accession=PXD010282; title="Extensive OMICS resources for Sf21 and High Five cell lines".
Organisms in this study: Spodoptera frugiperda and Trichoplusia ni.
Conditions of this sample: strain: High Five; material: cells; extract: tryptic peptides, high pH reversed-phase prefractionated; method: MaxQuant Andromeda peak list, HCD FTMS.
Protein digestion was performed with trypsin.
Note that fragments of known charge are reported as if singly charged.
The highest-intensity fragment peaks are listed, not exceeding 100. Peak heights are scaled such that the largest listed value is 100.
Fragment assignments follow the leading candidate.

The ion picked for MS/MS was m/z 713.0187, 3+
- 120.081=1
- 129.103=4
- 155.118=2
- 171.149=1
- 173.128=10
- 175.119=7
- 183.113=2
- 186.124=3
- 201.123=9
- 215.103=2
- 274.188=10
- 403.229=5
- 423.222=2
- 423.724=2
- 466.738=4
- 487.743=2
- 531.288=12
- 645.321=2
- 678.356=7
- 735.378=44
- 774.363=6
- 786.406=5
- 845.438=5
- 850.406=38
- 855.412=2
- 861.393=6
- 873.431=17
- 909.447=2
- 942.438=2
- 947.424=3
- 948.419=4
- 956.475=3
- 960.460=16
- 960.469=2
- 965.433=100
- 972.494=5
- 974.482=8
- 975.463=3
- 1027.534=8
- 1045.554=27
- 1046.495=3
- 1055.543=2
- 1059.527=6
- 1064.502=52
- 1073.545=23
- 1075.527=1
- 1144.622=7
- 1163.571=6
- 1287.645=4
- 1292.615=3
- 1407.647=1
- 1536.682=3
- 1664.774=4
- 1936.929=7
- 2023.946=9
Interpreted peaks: 175.12 -> y1, 274.19 -> y2, 403.23 -> y3, 531.29 -> y4, 678.36 -> y5, 735.38 -> y6, 850.41 -> y7, 965.43 -> y8, 1064.50 -> y9, 1163.57 -> y10, 1292.62 -> y11, 1407.65 -> y12, 1536.68 -> y13, 1664.77 -> y14, 1936.93 -> y17, 2023.95 -> y18, 201.12 -> b2, 845.44 -> b8, 423.22 -> b8(2+), 974.48 -> b9, 487.74 -> b9(2+), 1073.55 -> b10, 1287.65 -> b12, 947.42 -> y8-H2O, 1046.50 -> y9-H2O, 960.46 -> y17-NH3(2+), 183.11 -> b2-H2O, 956.48 -> b9-H2O, 1055.54 -> b10-H2O, 173.13 -> a2, 1045.55 -> a10, 186.12 -> GK internal, 215.10 -> VD internal, 120.08 -> immonium F
Top candidate: LSSGKKEDEVVDDGFQEVR (99%)
PTMs: none; Elemental formula: C90H145N25O35; Precursor mass error: +0.4 ppm; Share of listed intensity explained: 82%; Bond coverage: 16 of 18; From protein: Protein PRRC2C-like (LOC113493000, A0A7E5VE28); Protein positions: 1283-1301; Measured neutral mass: 2136.034 Da; Residues the ladder does not order: S3-K5